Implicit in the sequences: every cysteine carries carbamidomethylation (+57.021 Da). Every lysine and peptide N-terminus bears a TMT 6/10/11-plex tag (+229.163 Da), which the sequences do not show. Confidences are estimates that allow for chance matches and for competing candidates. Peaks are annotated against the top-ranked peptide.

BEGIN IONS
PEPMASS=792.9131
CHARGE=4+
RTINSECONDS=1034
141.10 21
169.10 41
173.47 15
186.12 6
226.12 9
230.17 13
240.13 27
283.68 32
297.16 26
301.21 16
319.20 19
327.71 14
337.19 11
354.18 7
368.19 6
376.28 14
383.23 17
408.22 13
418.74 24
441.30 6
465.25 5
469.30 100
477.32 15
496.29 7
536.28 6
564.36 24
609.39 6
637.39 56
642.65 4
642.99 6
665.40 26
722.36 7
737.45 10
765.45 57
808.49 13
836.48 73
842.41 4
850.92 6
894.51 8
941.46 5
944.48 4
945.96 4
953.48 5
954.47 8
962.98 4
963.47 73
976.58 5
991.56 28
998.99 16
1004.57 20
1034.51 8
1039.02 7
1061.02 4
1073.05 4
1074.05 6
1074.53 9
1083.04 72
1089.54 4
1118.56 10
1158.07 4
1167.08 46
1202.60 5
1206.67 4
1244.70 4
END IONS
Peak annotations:
y1 +K 376.28
y2 +T 477.32
y3 +S 564.36
y4 +T 665.40
y6 +TQ 894.51
y7 +P 991.56
y7^2 496.29
y13^2 850.92
y15^2 +PQ 963.47
y16^2 +A 998.99
y17^2 +A 1034.51
y18^2 +P 1083.04
y19^2 +A 1118.56
y20^2 +P 1167.08
y21^2 +A 1202.60
b1 +A 301.21
b3 +PA 469.30
b5 +PA 637.39
b6 +Q 765.45
b7 +A 836.48
b9 +PA 1004.57
y13-17^2 842.41
y15-18^2 954.47
y18-17^2 1074.53
y20-18^2 1158.07
a3 441.30
a5 609.39
a6 737.45
a7 808.49
a9 976.58
internal-PA-28 141.10
internal-PA 169.10
internal-PQ 226.12
internal-APA 240.13
internal-PAQ 297.16
internal-PAPA 337.19
internal-PQQ 354.18
internal-APAQ 368.19
internal-PAPAA 408.22
internal-PAPAQ 465.25
internal-PAPAQA 536.28
cleaved tag 230.17
ID: APAPAQAPAPAAPQQQSENTPTQTSTK with a sodium ion in place of a proton (+21.982 Da) (unlocalised)
Estimated confidence: 0.90
Close rivals: nothing close
Protein: Uncharacterized protein (CTHT_0025970, G0S697)
Measured neutral mass: 3167.623 Da

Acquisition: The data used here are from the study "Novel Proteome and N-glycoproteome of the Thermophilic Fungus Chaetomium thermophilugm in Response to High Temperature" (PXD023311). In terms of species, the sample is from Thermochaetoides thermophila. Recorded for this sample: strain: CGMCC 3.17990; material: mycelium; medium: CCM medium; time: 3 days growth; temperature: 30, 50 and 55 °C mixed in one TMT set; fraction: 2. Protease for the digest: trypsin. Spectra were recorded on Q Exactive Plus using HCD fragmentation.